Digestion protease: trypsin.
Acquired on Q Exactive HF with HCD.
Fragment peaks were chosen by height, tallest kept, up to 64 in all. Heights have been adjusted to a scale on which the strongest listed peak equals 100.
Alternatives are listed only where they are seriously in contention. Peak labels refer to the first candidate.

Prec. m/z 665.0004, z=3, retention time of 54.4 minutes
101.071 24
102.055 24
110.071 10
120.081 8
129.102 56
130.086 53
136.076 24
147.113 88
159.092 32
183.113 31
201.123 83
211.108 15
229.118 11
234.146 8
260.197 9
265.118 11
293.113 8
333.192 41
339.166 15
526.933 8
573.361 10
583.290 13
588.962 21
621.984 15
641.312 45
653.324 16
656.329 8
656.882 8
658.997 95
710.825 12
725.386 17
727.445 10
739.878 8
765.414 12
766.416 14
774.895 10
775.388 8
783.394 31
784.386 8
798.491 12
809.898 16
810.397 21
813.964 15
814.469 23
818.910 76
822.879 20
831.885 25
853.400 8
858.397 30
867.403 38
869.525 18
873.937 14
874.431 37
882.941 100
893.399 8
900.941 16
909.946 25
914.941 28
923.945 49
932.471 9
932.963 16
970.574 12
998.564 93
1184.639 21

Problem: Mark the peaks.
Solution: 147.113 y(1) +K; 260.197 y(2) +L; 573.361 y(5) +IEA; 739.878 y(12)^2; 783.394 y(13)^2 +S; 818.910 y(14)^2 +A; 882.941 y(15)^2 +Q; 588.962 y(15)^3; 932.471 y(16)^2 +V; 621.984 y(16)^3; 229.118 b(2) +EV; 710.825 b(12)^2; 831.885 b(14)^2 +IE; 867.403 b(15)^2 +A; 923.945 b(16)^2 +L; 129.102 y(1)-18; 130.086 y(1)-17; 809.898 y(14)-18^2; 810.397 y(14)-17^2; 873.937 y(15)-18^2; 874.431 y(15)-17^2; 211.108 b(2)-18; 339.166 b(3)-18; 822.879 b(14)-18^2; 858.397 b(15)-18^2; 914.941 b(16)-18^2; 102.055 a(1); 201.123 a(2); 658.997 precursor-18^3; 101.071 Imm-Q

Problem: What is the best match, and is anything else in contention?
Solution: EVQASMMSRERDIEALK (99%)